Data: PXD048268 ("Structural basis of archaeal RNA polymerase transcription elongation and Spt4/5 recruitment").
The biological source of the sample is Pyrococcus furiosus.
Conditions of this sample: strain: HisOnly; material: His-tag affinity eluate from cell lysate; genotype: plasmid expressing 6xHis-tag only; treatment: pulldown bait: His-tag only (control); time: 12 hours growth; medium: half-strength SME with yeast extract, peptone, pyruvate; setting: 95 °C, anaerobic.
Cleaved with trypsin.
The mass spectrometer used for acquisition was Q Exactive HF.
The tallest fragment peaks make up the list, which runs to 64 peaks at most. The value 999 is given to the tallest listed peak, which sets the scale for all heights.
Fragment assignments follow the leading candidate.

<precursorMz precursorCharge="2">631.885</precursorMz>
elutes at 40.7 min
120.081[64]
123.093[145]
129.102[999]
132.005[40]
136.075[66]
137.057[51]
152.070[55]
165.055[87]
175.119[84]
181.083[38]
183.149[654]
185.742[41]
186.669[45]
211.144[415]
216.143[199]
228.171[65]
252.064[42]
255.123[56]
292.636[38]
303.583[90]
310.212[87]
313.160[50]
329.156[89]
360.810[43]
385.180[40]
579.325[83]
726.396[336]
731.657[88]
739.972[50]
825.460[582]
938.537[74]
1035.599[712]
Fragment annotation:
* 175.119 = y1+ +R
* 579.325 = y5+
* 726.396 = y6+ +F
* 825.460 = y7+ +V
* 938.537 = y8+ +I
* 1035.599 = y9+ +P
* 228.171 = b2+ +KV
* 211.144 = b2-NH3+
* 310.212 = int VPI
* 120.081 = Imm-F
First choice: KVPIVFTGFVR, 99%
Calculated mass: 1261.7547 Da
Intensity explained: 45%
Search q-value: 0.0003
Measured neutral mass: 1261.755 Da
Residues the ladder does not order: K1-V2, T7-V10